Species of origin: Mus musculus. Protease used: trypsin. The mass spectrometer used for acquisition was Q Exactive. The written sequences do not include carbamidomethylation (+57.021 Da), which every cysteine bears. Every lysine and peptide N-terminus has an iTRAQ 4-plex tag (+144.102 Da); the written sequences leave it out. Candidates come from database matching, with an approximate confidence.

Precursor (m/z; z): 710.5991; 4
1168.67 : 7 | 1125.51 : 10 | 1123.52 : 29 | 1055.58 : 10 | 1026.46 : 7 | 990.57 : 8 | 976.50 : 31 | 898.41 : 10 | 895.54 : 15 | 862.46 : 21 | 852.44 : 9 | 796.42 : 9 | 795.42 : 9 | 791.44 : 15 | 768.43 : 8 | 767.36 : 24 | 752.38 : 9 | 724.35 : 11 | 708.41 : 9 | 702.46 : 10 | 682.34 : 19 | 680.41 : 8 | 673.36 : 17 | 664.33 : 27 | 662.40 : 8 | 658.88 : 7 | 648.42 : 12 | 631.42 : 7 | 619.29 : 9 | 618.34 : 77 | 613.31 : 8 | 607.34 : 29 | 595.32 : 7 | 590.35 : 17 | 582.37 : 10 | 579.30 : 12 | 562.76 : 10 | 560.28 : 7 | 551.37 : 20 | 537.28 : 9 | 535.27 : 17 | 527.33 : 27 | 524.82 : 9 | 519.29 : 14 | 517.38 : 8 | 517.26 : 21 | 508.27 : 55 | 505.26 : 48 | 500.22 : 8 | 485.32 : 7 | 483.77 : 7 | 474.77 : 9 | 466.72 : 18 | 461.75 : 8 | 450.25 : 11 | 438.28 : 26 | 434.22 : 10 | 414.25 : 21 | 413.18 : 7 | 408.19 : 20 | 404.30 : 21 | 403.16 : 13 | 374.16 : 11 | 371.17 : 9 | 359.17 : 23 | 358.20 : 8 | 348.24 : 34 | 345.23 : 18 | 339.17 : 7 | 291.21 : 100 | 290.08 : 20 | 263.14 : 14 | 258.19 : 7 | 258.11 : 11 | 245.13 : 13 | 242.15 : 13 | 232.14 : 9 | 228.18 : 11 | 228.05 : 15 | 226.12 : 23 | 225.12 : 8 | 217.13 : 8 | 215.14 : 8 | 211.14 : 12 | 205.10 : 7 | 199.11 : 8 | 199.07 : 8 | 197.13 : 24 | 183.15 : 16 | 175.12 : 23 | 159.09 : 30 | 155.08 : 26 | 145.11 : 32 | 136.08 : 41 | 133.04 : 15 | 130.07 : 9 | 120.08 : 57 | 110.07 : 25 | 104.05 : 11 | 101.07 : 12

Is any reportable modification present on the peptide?
Nope.

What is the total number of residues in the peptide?
22 residues.

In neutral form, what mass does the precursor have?
2838.367 Da. Working: subtract the proton mass 1.00728 from the m/z, then multiply by 4.

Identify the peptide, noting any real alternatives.
#1 SLCIPFNPLCELQPGAMCVCGK (99%)

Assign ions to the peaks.
y1	291.21
y2	348.24
y3	508.27
y4	607.34
y5	767.36
y6	898.41
y8	1026.46
y9	1123.52
b1	232.14
b2	345.23
b3	505.26
b4	618.34
b6	862.46
b7	976.50
a4	590.35
int. PGA	226.12
int. PFN	359.17
int. CIP	371.17
int. LCE	403.16
int. PLCE	500.22
imm Q	101.07
imm M	104.05
imm F	120.08
imm C(cam)	133.04
whole tag	145.11

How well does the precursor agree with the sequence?
The calculated value is m/z 710.5973, and the resulting error is +2.5 ppm.

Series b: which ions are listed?
b1, b2, b3, b4, b6 and b7.

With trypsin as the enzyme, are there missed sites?
None were missed.

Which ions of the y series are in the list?
y1, y2, y3, y4, y5, y6, y8 and y9.